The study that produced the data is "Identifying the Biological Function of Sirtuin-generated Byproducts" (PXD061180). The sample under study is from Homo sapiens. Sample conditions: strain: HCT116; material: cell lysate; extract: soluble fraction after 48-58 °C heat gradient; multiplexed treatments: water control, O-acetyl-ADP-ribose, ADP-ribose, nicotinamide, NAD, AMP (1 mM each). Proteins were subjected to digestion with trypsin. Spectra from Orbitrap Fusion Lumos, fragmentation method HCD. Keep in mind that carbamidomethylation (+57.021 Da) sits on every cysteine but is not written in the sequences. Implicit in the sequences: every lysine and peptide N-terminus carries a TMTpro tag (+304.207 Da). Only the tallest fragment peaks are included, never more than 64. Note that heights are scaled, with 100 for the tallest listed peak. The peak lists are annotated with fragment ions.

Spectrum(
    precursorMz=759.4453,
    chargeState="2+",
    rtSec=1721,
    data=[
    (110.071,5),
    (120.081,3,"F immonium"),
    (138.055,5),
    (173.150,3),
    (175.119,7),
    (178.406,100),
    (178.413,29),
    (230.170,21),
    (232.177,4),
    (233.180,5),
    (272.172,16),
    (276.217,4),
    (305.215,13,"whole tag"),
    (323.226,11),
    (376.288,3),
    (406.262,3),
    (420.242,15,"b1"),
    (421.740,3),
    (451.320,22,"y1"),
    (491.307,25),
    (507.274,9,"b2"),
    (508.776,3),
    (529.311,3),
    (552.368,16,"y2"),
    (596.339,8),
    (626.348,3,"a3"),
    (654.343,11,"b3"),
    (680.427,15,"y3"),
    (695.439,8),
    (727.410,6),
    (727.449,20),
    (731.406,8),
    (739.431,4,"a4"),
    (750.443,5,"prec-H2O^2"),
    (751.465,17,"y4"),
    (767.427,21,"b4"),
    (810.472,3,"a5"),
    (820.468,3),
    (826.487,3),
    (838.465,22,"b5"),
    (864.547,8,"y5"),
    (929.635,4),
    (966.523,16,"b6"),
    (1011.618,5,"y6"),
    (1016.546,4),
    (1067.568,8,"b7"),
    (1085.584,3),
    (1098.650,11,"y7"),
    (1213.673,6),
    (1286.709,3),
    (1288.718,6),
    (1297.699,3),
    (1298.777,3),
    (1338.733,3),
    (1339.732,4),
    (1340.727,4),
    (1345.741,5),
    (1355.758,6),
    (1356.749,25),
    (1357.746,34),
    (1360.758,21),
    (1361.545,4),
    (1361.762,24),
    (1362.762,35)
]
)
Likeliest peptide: DSFLAQTK (99%)
Mods: only the fixed ones | Chemical formula: C56[13C]14H114N12[15N]4O20 | Error: +0.9 ppm | Matched intensity: 31% | Backbone bonds with an ion: 7 of 7 | Protein match: Telomere-associated protein RIF1 (RIF1, Q5UIP0) | Residues: 1007-1014 | Taxon: Homo sapiens | Residues whose order the peaks leave open: none